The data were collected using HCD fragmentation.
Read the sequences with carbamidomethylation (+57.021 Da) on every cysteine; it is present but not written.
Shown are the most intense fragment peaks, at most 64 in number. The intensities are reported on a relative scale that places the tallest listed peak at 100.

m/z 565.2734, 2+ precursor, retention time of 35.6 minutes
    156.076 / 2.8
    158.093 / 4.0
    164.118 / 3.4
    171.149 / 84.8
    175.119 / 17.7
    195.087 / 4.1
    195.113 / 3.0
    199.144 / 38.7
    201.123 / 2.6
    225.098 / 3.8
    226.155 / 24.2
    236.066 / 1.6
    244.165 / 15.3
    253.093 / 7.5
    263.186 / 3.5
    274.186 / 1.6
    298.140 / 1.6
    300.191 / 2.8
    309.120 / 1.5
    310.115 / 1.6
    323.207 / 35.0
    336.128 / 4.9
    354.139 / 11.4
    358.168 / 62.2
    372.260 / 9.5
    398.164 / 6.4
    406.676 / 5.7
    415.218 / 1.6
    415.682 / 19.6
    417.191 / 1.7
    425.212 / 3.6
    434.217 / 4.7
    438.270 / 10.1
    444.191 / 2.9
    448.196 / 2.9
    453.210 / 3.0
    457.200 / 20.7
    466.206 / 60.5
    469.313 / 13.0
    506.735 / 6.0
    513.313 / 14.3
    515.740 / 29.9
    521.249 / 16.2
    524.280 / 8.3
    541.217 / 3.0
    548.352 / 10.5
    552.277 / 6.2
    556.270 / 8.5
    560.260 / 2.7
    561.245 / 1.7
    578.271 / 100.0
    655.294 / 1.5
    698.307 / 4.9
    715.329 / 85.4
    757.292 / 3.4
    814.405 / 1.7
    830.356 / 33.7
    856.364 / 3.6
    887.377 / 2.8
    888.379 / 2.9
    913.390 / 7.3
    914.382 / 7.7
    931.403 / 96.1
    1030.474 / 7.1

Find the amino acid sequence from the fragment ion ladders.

A precursor at m/z 565.2734 with charge 2+ means a neutral mass of 1128.532 Da.

The y ladder begins at 19.018 (water plus a proton) and is read from the C-terminus:
y1 175.119: +156.101 = R
y2 274.186: +99.067 = V
y3 434.217: +160.031 = C(+57.02)
y4 521.249: +87.032 = S
y5 578.271: +57.022 = G
y6 715.329: +137.058 = H
y7 830.356: +115.027 = D
y8 931.403: +101.047 = T
y9 1030.474: +99.071 = V
MH+ - last y ion: 99.07 = V

b series from the N-terminal end, starting value H+ (1.007):
b2 199.144: +198.137 = possibly V + V
b3 300.191: +101.047 = T
b4 415.218: +115.027 = D
b5 552.277: +137.059 = H
b? 856.364: +304.087 = a gap (residues unknown)
Gap between the last b ion and the whole peptide (MH+, less water): 255.16 = a gap that may be R + V (this step gives no order)

VVTDHGSCVR, calculated mass 1128.535 Da, is the peptide that was matched.

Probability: 0.99
Fragment ions:
- y1-NH3, 158.09
- a2, 171.15
- y1, 175.12
- internal HG, 195.09
- b2, 199.14
- internal VT, 201.12
- internal DH-CO, 225.10
- internal DH, 253.09
- y2, 274.19
- b3, 300.19
- internal DHG, 310.12
- internal TDH-H2O, 336.13
- internal TDH, 354.14
- y6^2, 358.17
- y7-H2O^2, 406.68
- b4, 415.22
- y7^2, 415.68
- y3-NH3, 417.19
- y3, 434.22
- internal VTDH, 453.21
- y8-H2O^2, 457.20
- y8^2, 466.21
- y9-H2O^2, 506.74
- y9^2, 515.74
- y4, 521.25
- a5, 524.28
- b5, 552.28
- p-H2O^2, 556.27
- y5-H2O, 560.26
- y5-NH3, 561.25
- y5, 578.27
- y6-NH3, 698.31
- y6, 715.33
- y7, 830.36
- b8, 856.36
- y8-H2O, 913.39
- y8-NH3, 914.38
- y8, 931.40
- y9, 1030.47